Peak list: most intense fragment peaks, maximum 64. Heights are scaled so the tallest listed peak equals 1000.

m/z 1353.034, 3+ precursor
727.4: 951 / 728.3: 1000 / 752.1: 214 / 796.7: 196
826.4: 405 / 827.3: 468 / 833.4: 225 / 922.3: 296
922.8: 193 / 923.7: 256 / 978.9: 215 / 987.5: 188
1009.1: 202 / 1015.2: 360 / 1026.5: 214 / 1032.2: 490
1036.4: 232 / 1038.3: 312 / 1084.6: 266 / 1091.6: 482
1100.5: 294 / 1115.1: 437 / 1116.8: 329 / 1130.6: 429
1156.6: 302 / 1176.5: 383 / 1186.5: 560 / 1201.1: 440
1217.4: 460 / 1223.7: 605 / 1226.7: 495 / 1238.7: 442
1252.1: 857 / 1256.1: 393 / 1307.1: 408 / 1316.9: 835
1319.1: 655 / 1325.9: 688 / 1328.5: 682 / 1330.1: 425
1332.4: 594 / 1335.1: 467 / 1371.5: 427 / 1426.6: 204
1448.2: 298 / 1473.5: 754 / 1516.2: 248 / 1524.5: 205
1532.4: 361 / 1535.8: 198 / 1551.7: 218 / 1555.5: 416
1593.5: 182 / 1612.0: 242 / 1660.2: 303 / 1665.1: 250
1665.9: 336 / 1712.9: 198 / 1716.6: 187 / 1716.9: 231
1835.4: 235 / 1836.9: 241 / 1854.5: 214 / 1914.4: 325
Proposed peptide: DIATFATLISTYEEGFLLIIEPYEIEN[+0.9840]AAVPNPIMR at M+2 [likely] or DIATFATLISTYEEGFLLIIEPYEIENAAVPN[+0.9840]PIMR at M+2 [long shot]
Identified fragments (first sequence):
727.4: y6
826.4: y7
1325.9: y12
922.3: y16^2+
978.9: y17^2+
1555.5: y27^2+
1612.0: y28^2+
1914.4: y34^2+
833.4: b8
1426.6: b13
1665.1: b30^2+
1026.5: y18-18^2+

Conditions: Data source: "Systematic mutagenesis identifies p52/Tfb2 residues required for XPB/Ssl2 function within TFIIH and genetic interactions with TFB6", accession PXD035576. This sample is of Saccharomyces cerevisiae origin. Sample conditions: material: Rad3-protein A immunoprecipitate (TFIIH) from whole-cell extract; medium: CSM minus leucine; extract: IgG pull-down, TEV elution, trypsin digest. Digestion protease: trypsin. Run on Orbitrap Eclipse. Low-resolution MS/MS; allow 0.5 m/z on fragment masses.